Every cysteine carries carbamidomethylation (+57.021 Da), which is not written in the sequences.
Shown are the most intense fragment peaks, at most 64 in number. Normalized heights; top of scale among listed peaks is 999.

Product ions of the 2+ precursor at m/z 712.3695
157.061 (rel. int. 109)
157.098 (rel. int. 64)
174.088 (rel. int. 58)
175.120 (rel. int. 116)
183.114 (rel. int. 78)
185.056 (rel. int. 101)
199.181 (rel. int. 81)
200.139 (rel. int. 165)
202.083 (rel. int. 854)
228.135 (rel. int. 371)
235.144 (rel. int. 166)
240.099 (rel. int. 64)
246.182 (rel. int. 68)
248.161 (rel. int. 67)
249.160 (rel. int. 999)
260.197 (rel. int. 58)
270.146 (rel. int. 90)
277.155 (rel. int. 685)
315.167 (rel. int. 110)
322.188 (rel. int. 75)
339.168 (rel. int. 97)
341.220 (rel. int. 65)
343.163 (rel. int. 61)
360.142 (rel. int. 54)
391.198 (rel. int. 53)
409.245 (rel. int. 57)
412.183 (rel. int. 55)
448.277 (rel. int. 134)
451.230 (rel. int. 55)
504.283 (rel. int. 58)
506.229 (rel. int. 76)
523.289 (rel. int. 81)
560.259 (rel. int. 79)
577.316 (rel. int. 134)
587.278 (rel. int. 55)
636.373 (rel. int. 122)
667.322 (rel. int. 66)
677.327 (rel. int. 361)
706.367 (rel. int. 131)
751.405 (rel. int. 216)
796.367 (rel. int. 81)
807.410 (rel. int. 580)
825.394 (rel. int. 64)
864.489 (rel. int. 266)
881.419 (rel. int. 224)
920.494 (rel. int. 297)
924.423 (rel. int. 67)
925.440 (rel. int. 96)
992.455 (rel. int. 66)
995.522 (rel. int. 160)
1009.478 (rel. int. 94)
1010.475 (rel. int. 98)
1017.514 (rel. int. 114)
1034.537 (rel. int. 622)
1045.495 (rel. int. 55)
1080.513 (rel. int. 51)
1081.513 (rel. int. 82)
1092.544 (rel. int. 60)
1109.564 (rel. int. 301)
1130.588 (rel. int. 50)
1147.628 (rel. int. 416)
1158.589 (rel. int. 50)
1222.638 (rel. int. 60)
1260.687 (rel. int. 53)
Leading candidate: SNINMIDLNYVK (prob. 0.99)
Mass error: +4.7 ppm; Explained intensity: 27%; Backbone bonds with an ion: 9 of 11; Measured neutral mass: 1422.724 Da; Order taken from the database: S1-N2, V11-K12
Peaks accounted for: 174.088 = a2 | 185.056 = b2-NH3 | 202.083 = b2 | 246.182 = y2 | 315.167 = b3 | 343.163 = internal DLN | 391.198 = internal LNY | 409.245 = y3 | 412.183 = b4-NH3 | 506.229 = internal DLNY | 523.289 = y4 | 636.373 = y5 | 751.405 = y6 | 864.489 = y7 | 995.522 = y8 | 1092.544 = y9-NH3 | 1109.564 = y9 | 1222.638 = y10
Apparently also in the isolation window: GVMEHLEQQAQGFPEEFR, charge 3, m/z 711.34; its peaks: 157.098 = b2 | 175.120 = y1 | 322.188 = y2 | 451.230 = y3 | 667.322 = b6 | 677.327 = y5 | 796.367 = b7 | 881.419 = y7 | 924.423 = b8 | 1009.478 = y8 | 1080.513 = y9

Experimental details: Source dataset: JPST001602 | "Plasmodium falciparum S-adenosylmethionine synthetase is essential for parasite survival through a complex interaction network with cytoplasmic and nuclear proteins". Conditions of this sample: organism: Plasmodium falciparum; strain: NF54; extract: streptavidin pull-down of biotinylated proteins; method: nanoLC-MS/MS Orbitrap Exploris 480 DDA positive mode. Protein digestion was performed with trypsin. MS2 fragmentation method: HCD.